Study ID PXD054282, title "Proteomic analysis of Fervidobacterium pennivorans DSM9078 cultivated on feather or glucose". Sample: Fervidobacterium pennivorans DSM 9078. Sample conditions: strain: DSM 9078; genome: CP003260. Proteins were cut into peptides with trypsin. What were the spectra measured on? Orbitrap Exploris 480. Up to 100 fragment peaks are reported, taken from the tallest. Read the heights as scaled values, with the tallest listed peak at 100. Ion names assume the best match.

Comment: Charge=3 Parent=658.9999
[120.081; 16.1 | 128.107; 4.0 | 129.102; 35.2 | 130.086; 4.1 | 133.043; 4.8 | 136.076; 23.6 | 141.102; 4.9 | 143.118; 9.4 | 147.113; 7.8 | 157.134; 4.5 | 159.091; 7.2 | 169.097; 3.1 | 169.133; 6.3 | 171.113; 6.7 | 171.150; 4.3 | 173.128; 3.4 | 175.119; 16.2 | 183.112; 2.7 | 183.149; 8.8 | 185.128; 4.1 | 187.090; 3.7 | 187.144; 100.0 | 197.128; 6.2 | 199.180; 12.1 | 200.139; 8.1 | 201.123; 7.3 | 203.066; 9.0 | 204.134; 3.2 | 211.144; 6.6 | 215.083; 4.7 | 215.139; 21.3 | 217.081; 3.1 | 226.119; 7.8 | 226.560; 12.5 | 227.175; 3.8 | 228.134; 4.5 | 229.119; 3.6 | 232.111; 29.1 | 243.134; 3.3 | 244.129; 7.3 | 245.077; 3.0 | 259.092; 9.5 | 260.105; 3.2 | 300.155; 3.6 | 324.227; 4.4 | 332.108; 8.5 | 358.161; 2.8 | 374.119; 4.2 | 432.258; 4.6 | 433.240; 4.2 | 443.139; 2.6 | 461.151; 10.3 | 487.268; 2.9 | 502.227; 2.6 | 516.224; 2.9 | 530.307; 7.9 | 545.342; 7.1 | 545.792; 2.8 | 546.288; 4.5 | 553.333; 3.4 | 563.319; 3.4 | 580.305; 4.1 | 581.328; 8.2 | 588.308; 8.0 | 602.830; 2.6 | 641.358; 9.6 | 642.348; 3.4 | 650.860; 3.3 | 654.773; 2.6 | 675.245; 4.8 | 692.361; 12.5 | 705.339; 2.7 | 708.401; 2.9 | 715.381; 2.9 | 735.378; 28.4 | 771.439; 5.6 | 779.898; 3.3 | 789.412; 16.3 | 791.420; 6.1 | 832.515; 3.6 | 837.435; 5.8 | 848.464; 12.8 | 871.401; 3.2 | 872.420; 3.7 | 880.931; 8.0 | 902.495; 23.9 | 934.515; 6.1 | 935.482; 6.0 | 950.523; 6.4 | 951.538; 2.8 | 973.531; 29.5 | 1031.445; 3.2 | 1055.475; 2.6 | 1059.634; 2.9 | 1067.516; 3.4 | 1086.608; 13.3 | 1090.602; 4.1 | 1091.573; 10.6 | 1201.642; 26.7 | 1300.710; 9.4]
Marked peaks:
ion	m/z
y1	175.119
y3	432.258
y4	545.342
y6	789.412
y7	902.495
y8	973.531
y8^2	487.268
y9	1086.608
y10	1201.642
y11	1300.710
y11^2	650.860
y12^2	715.381
y13^2	779.898
y15^2	880.931
b2	215.139
y15-NH3^2	872.420
b2-H2O	197.128
a2	187.144
int. DLA	300.155
int. SDE	332.108
int. EEV	358.161
int. DEE	374.119
int. SDEE	461.151
Sequence: TLSDEEVDLALEDIKER
Probability: 0.75
Other contenders: TLSDEEVDLAIEDIKER (0.25)
Neutral mass: 1973.978 Da